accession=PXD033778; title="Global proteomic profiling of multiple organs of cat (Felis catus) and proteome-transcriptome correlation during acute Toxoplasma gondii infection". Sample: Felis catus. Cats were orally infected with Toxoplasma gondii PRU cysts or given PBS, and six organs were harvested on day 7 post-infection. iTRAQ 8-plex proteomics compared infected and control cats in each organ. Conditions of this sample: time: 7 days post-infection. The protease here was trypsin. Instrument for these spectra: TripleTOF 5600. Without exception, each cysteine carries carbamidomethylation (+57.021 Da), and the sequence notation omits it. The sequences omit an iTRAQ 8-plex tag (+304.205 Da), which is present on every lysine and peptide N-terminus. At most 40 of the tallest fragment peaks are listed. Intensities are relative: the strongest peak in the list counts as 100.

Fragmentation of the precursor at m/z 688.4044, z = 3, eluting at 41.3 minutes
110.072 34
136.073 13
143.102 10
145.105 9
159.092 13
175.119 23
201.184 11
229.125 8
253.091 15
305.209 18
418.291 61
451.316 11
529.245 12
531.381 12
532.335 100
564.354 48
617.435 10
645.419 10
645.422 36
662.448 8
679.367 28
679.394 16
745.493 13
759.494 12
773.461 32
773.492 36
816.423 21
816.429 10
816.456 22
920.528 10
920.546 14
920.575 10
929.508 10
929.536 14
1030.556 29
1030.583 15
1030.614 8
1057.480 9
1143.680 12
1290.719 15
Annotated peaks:
* 175.119 = y1
* 564.354 = y4
* 679.367 = y5
* 816.429 = y6
* 929.508 = y7
* 1030.556 = y8
* 1290.719 = y10
* 418.291 = b1
* 532.335 = b2
* 645.422 = b3
* 773.492 = b4
* 920.546 = b5
* 617.435 = a3
* 253.091 = int. HD
* 110.072 = H immonium
* 136.073 = Y immonium
* 305.209 = whole tag
Peptide: LNLQFLTLHDYLLR (99%)
PTMs: only the fixed ones | Formula: C90[13C]7H155N24[15N]O24 | Monoisotopic mass: 2062.1882 Da | Share of listed intensity explained: 63% | Source protein: RNA helicase aquarius (AQR, A0ABI7ZMB0) | Protein positions: 455-468 | Species: Felis catus | Neutral mass: 2062.191 Da | Order not shown by the fragments: Y11-L13